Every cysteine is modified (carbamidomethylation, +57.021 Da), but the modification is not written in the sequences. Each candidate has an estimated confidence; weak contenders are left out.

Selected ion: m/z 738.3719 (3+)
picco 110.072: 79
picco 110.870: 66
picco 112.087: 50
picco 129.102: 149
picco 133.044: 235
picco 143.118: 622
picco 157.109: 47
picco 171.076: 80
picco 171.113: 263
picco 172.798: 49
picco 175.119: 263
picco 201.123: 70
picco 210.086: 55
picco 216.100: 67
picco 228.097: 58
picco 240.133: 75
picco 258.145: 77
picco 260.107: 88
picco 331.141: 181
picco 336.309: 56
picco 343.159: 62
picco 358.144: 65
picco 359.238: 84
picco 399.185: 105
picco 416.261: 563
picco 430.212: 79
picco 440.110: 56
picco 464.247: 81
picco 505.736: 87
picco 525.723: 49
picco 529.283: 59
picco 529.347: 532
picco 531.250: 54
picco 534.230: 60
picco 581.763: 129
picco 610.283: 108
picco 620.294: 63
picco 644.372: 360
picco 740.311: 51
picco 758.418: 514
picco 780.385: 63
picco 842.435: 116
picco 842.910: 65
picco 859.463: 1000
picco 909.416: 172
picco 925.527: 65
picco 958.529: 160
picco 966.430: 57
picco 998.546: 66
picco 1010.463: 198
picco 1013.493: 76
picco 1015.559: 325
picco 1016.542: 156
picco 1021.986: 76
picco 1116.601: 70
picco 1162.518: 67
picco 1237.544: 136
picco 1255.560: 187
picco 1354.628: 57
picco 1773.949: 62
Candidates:
* AVCVVHNETSTGVTNDIGAIR 0.99
Theoretical neutral mass: 2212.0906 Da; Error: +1.5 ppm; Bond coverage: 17 of 20; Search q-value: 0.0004; Precursor neutral mass: 2212.094 Da; Order not shown by the fragments: A1-V2, H6-N7, A19-I20
Fragment matches: [(175.119, "y1"), (359.238, "y3"), (416.261, "y4"), (529.347, "y5"), (644.372, "y6"), (758.418, "y7"), (859.463, "y8"), (958.529, "y9"), (1015.559, "y10"), (1116.601, "y11"), (842.910, "y16^2"), (1021.986, "y19^2"), (171.113, "b2"), (331.141, "b3"), (430.212, "b4"), (529.283, "b5"), (780.385, "b7"), (909.416, "b8"), (1010.463, "b9"), (505.736, "b9^2"), (1255.560, "b12"), (1354.628, "b13"), (157.109, "y1-18"), (842.435, "y8-17"), (998.546, "y10-17"), (1013.493, "y19-17^2"), (1237.544, "b12-18"), (143.118, "a2"), (201.123, "int VT"), (216.100, "int TN"), (240.133, "int TGV-18"), (258.145, "int TGV"), (260.107, "int VC"), (343.159, "int NDI"), (110.072, "imm. H"), (112.087, "imm. R-17"), (133.044, "imm. C(cam)")]

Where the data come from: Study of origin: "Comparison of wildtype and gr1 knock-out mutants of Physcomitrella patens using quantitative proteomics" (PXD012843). Derived from Physcomitrium patens. Sample details: material: protonema; treatment: low light; mixed genotypes: wild type background (plastid roGFP2 sensor line) and gr1 knockout. The protease used was trypsin. Mass spectrometer: Q Exactive. Fragmentation method: HCD.